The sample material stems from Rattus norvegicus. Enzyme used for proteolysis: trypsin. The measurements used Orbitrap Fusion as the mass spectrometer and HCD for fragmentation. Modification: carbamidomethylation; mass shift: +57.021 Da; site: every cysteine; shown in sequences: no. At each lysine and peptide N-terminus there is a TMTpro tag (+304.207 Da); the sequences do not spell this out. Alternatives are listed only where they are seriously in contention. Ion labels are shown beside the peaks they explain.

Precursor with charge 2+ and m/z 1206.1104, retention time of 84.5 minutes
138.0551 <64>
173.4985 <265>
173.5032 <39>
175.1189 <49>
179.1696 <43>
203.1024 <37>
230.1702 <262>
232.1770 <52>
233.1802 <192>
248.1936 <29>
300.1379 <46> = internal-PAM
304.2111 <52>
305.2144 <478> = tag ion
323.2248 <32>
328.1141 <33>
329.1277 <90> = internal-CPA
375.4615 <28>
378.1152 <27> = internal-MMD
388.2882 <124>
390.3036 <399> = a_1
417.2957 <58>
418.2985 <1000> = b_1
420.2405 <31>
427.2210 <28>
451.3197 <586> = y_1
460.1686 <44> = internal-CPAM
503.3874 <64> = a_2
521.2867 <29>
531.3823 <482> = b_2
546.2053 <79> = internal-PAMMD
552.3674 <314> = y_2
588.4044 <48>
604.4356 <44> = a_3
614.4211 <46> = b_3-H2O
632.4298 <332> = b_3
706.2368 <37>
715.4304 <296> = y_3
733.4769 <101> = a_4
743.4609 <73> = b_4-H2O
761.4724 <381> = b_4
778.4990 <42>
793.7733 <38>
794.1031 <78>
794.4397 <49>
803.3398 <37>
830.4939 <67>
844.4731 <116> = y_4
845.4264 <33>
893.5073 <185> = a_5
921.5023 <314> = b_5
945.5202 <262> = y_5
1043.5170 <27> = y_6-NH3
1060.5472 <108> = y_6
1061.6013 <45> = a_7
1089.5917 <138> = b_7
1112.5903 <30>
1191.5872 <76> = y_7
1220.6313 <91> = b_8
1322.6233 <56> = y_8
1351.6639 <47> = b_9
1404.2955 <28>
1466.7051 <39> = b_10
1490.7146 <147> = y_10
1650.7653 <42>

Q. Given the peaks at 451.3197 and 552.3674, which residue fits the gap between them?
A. Observed difference: 101.0477. Matching residue: threonine (T). Residue mass: 101.0477.

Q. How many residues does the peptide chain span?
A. Residue count: 15.

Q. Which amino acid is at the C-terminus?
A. K, lysine.

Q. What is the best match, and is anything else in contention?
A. LLTECPAMMDTEYTK
Match probability: 99%
Alternatives: n/a